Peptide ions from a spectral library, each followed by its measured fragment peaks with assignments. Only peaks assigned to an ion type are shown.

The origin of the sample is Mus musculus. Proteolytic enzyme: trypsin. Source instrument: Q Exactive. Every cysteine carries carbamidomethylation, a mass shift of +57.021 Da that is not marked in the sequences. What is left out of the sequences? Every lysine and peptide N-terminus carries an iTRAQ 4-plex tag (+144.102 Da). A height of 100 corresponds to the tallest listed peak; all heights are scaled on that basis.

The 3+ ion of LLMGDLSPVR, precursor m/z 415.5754
145.108 65 intact tag
158.092 35 y1-NH3
175.119 100 y1
186.124 13 y3++
230.198 17 a1
258.193 31 b1
274.187 10 y2
371.240 43 y3
371.278 24 b2
458.272 26 y4
674.366 34 b5
Reliability: 99%

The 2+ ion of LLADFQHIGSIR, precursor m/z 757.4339
110.071 77 immonium H
120.081 40 immonium F
145.109 98 intact tag
158.092 16 y1-NH3
175.119 100 y1
230.198 19 a1
258.193 37 b1
371.278 18 b2
432.257 17 y4
442.313 12 b3
557.342 44 b4
682.399 21 y6
810.459 14 y7
832.469 15 b6
957.528 59 y8
1072.552 24 y9
1143.586 41 y10
1256.673 46 y11
Reliability: 99%